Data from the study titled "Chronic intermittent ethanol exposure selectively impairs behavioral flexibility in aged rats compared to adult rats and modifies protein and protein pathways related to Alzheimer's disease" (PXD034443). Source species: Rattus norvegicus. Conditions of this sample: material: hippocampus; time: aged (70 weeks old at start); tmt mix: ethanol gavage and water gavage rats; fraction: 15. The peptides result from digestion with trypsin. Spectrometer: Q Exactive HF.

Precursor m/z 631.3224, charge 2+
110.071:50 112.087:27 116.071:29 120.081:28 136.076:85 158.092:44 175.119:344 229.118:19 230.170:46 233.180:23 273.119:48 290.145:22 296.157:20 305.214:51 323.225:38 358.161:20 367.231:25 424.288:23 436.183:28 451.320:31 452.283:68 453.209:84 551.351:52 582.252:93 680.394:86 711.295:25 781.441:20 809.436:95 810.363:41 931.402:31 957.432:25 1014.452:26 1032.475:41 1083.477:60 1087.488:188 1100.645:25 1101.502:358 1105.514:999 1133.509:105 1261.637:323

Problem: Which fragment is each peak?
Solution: 175.119 (y1 +R), 290.145 (y2 +D), 453.209 (y3 +Y), 582.252 (y4 +E), 711.295 (y5 +E), 810.363 (y6 +V), 452.283 (b1 +(+304.21)-F), 551.351 (b2 +V), 680.394 (b3 +E), 809.436 (b4 +E), 158.092 (y1-NH3), 273.119 (y2-NH3), 436.183 (y3-NH3), 424.288 (a1), 781.441 (a4), 1261.637 (p), 358.161 (VEE internal), 112.087 (imm R-NH3), 120.081 (imm F), 136.076 (imm Y), 305.214 (whole tag)

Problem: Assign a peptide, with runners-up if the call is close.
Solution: (+304.21)-FVEEYDR - 99%

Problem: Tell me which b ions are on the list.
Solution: b1, b2, b3 and b4.

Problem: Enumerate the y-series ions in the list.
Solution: y1, y2, y3, y4, y5 and y6.

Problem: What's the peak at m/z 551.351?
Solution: The ion at m/z 551.351 is b2, corresponding to the first 2 residues (FV), charge 1+.

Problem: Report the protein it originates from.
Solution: Angiotensin-converting enzyme (Ace, P47820), residues 658 to 664.